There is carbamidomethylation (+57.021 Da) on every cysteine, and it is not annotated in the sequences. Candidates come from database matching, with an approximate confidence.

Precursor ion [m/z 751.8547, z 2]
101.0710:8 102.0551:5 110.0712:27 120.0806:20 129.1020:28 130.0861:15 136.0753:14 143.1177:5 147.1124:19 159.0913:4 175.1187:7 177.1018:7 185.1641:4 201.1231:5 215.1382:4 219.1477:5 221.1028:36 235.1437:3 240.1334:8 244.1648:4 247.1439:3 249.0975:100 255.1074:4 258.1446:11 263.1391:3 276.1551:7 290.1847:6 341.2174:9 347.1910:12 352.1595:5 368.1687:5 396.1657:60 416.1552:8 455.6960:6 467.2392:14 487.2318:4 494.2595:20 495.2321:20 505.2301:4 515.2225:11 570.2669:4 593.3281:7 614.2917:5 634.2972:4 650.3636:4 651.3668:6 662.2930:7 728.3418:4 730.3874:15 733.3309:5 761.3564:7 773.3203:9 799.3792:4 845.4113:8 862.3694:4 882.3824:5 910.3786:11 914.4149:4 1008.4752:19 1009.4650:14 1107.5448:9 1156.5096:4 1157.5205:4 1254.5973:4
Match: [-17.0265]-QHFVYDHVFAEK (0.99)
Calculated mass: 1501.6990 Da
Mass error: -2.8 ppm
Matched intensity: 80%
Cleavages seen: 10 of 11
From protein: Cerebellar degeneration-related protein 2 (CDR2, Q01850)
Position in protein: 169-180
Species: Homo sapiens
Residues whose order the peaks leave open: Q1-H2
What each peak is: [(249.0975, "b2"), (396.1657, "b3"), (221.1028, "a2"), (129.1020, "y1-H2O"), (110.0712, "Imm-H"), (120.0806, "Imm-F"), (494.2595, "y4"), (495.2321, "b4"), (1008.4752, "y8"), (147.1124, "y1"), (130.0861, "y1-NH3"), (730.3874, "y6"), (467.2392, "a4"), (136.0753, "Imm-Y"), (347.1910, "y3"), (258.1446, "y2-H2O"), (910.3786, "b7"), (515.2225, "internal VYDH"), (1107.5448, "y9"), (773.3203, "b6"), (416.1552, "internal YDH"), (845.4113, "y7"), (101.0710, "Imm-Q"), (593.3281, "y5"), (276.1551, "y2"), (455.6960, "b7²⁺"), (219.1477, "internal FV-CO"), (368.1687, "a3"), (352.1595, "internal DHV"), (882.3824, "a7"), (102.0551, "Imm-E"), (505.2301, "b8²⁺"), (1254.5973, "y10"), (1157.5205, "b9 M+1"), (1156.5096, "b9"), (247.1439, "internal FV"), (235.1437, "internal VY-CO"), (263.1391, "internal VY")]

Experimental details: The sample was sourced from Homo sapiens. Experimental condition: run type: fraction series; strain: MHCC97H; material: cells; health: hepatocellular carcinoma; method: Q Exactive, data-dependent LC-MS/MS. Fragmentation | HCD.